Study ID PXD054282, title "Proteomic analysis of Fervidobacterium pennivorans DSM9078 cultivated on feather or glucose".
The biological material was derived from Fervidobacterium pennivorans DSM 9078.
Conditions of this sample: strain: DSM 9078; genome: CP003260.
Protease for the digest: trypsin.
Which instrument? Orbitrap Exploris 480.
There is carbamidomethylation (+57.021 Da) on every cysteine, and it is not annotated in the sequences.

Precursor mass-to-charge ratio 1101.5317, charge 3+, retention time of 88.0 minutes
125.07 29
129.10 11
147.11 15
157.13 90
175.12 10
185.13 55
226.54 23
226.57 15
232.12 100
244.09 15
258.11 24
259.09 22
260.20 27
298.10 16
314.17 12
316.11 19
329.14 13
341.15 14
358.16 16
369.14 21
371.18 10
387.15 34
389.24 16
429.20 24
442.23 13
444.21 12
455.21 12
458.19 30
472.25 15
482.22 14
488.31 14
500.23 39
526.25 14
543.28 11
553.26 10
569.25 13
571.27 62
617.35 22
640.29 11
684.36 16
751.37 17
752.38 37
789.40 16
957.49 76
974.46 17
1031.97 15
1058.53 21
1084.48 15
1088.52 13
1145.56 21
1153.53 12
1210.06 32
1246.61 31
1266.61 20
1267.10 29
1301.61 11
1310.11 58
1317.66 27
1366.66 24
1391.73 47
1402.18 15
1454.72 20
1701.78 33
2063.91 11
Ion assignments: y1 +K at 147.11; y2 +L at 260.20; y3 +E at 389.24; y4 +V at 488.31; y5 +E at 617.35; y7 +GD at 789.40; y9 +PA at 957.49; y10 +T at 1058.53; y11 +S at 1145.56; y12 +T at 1246.61; y13 +A at 1317.66; y14 +H at 1454.72; y16 +SC at 1701.78; y18++ +FV at 974.46; y19++ +D at 1031.97; y20++ +I at 1088.52; y22++ +NE at 1210.06; y23++ +I at 1266.61; y24++ +S at 1310.11; y25++ +L at 1366.66; y26++ +A at 1402.18; b2 +AI at 185.13; b3 +E at 314.17; b4 +D at 429.20; b5 +A at 500.23; b6 +A at 571.27; b7 +L at 684.36; y1-H2O at 129.10; y24-NH3++ at 1301.61; b5-H2O at 482.22; b6-H2O at 553.26; a2 at 157.13; a6 at 543.28; NE internal at 244.09; DAA internal at 258.11; EDA-H2O internal at 298.10; EDA internal at 316.11; PAGD internal at 341.15; IED internal at 358.16; EDAA internal at 387.15; SINE internal at 444.21; PAGDEV internal at 569.25
Peptide: AIEDAALSINEIDFVSCHATSTPAGDEVELK
Est. probability: 0.99
Mods: only the fixed ones | Elemental formula: C141H224N36O53S | Monoisotopic mass: 3301.5660 Da | Intensity explained: 68% | Cleavages seen: 24 of 30 | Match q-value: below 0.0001 | Species: Fervidobacterium pennivorans | Neutral mass: 3301.573 Da | Peptide ends: one end was not made by the enzyme